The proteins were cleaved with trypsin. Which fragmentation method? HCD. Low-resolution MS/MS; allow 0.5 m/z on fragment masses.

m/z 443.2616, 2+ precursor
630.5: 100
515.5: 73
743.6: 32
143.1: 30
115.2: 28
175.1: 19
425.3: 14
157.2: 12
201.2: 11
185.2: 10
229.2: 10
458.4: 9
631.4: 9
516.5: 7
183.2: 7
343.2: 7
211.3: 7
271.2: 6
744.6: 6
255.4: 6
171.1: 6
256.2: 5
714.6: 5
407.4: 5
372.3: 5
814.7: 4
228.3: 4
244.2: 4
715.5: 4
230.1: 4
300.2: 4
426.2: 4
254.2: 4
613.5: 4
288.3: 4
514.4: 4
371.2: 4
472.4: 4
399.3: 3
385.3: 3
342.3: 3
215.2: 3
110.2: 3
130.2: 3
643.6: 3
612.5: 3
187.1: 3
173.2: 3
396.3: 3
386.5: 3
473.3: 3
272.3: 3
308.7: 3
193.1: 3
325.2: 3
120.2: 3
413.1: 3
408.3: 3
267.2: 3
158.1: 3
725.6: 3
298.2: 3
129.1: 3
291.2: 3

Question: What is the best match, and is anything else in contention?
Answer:
  AALDGGLLR	99%

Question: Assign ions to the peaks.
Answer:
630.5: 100 [y6+]
515.5: 73 [y5+]
743.6: 32 [y7+]
143.1: 30 [b2+]
115.2: 28 [a2+]
175.1: 19 [y1+]
425.3: 14 [none]
157.2: 12 [y1-H2O+]
201.2: 11 [none]
185.2: 10 [none]
229.2: 10 [none]
458.4: 9 [y4+]
631.4: 9 [y6+ isotope]
516.5: 7 [y5+ isotope]
183.2: 7 [none]
343.2: 7 [none]
211.3: 7 [none]
271.2: 6 [y2-NH3+]
744.6: 6 [y7+ isotope]
255.4: 6 [none]
171.1: 6 [none]
256.2: 5 [none]
714.6: 5 [none]
407.4: 5 [none]
372.3: 5 [none]
814.7: 4 [y8+]
228.3: 4 [a3+]
244.2: 4 [none]
715.5: 4 [none]
230.1: 4 [none]
300.2: 4 [none]
426.2: 4 [none]
254.2: 4 [none]
613.5: 4 [none]
288.3: 4 [y2+]
514.4: 4 [none]
371.2: 4 [b4+]
472.4: 4 [none]
399.3: 3 [none]
385.3: 3 [none]
342.3: 3 [none]
215.2: 3 [none]
110.2: 3 [none]
130.2: 3 [none]
643.6: 3 [none]
612.5: 3 [y6-H2O+]
187.1: 3 [none]
173.2: 3 [none]
396.3: 3 [none]
386.5: 3 [none]
473.3: 3 [none]
272.3: 3 [none]
308.7: 3 [none]
193.1: 3 [none]
325.2: 3 [none]
120.2: 3 [none]
413.1: 3 [none]
408.3: 3 [none]
267.2: 3 [none]
158.1: 3 [none]
725.6: 3 [y7-H2O+]
298.2: 3 [none]
129.1: 3 [none]
291.2: 3 [none]

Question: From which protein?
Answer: Transcriptional regulator (DR_1935, Q9RT33), residues 324 to 332.

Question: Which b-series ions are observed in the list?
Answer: b2 and b4.

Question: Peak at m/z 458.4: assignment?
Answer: The peak at m/z 458.4 is y4+: the last 4 residues (GLLR), charge 1+.